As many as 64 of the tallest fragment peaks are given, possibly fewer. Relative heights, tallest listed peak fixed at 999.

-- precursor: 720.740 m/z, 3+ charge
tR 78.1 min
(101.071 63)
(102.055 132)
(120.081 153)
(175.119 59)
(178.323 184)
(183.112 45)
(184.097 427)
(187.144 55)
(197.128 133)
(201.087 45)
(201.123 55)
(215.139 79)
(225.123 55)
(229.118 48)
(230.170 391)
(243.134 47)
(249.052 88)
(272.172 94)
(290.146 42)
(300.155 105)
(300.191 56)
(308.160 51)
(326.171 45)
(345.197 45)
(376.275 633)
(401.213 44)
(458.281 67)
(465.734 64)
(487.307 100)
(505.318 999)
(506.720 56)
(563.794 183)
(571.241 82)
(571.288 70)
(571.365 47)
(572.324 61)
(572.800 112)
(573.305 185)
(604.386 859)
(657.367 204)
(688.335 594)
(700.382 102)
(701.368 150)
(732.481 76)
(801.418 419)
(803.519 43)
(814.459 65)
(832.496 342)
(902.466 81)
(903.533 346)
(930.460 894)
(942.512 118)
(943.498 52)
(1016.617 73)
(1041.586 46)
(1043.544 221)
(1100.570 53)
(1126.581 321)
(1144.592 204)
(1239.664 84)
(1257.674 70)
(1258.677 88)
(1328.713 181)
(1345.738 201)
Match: [TMT6plex]-DIDDLELTLAK[Succinyl]VEK[TMT6plex] (confidence 0.90)
Modified residues: a TMT 6/10/11-plex tag on the N-terminus, succinylation on K11 and a TMT 6/10/11-plex tag on K14; Chemical formula: C90[13C]8H164N18[15N]2O33; Calculated monoisotopic mass: 2159.1979 Da; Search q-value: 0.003; Precursor neutral mass: 2159.198 Da
Explained peaks: [(102.055, "imm E"), (187.144, "int(LT-CO)"), (197.128, "int(LT-H2O)"), (201.123, "int(ID-CO)"), (215.139, "int(LT)"), (225.123, "int(LE-H2O)"), (229.118, "int(ID)"), (230.170, "tag ion"), (243.134, "int(LE)"), (300.155, "int(AK[Succinyl])"), (345.197, "b1"), (376.275, "y1"), (458.281, "b2"), (487.307, "y2-H2O"), (505.318, "y2"), (573.305, "b3"), (604.386, "y3"), (688.335, "b4"), (801.418, "b5"), (832.496, "y4"), (902.466, "a6"), (903.533, "y5"), (930.460, "b6"), (1016.617, "y6"), (1043.544, "b7"), (1126.581, "b8-H2O"), (1144.592, "b8"), (1239.664, "b9-H2O"), (1257.674, "b9"), (1258.677, "b9 isotope"), (1328.713, "b10")]

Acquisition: In terms of species, the sample is from Mus musculus. Sample details: strain: C57BL/6J; material: quadriceps muscle; extract: TiO2 phosphopeptide enrichment (acetyl-lysine flow-through); sex: female; mixed groups: young, aged, aged + Corylin, pooled reference. Proteolytic enzyme: trypsin. The instrument used was Orbitrap Fusion Lumos.